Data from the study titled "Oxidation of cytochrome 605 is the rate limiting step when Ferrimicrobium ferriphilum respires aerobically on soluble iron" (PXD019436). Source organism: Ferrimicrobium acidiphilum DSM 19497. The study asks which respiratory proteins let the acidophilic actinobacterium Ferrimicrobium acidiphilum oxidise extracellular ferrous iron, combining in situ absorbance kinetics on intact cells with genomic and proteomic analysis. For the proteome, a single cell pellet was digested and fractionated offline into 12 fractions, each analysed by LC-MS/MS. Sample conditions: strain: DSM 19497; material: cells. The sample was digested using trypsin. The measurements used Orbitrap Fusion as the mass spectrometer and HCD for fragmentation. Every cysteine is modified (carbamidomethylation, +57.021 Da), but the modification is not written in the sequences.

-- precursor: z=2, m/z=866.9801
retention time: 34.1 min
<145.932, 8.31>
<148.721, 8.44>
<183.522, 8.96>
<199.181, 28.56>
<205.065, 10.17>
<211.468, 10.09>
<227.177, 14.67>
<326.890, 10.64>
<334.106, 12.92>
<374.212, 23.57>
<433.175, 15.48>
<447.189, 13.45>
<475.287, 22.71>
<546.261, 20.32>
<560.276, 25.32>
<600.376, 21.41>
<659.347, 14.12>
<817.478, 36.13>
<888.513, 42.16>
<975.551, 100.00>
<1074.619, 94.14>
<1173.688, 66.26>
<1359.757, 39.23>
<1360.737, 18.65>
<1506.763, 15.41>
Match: LIM(ox)GEVVSASGVVTQVK (99%)
Chemical formula: C75H133N19O25S; Precursor mass error: +0.9 ppm; Explained intensity: 84%; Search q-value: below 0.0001; Protein's organism: Ferrimicrobium acidiphilum; Stretches of unproven order: G4-E5, S10-V13, T14-K17
Peak annotations: [(475.287, "y4"), (817.478, "y8"), (888.513, "y9"), (975.551, "y10"), (1074.619, "y11"), (1173.688, "y12"), (1359.757, "y14"), (1506.763, "y15"), (227.177, "b2"), (374.212, "b3"), (560.276, "b5"), (659.347, "b6"), (199.181, "a2"), (205.065, "int M(ox)G"), (334.106, "int M(ox)GE"), (433.175, "int M(ox)GEV"), (447.189, "int IM(ox)GE")]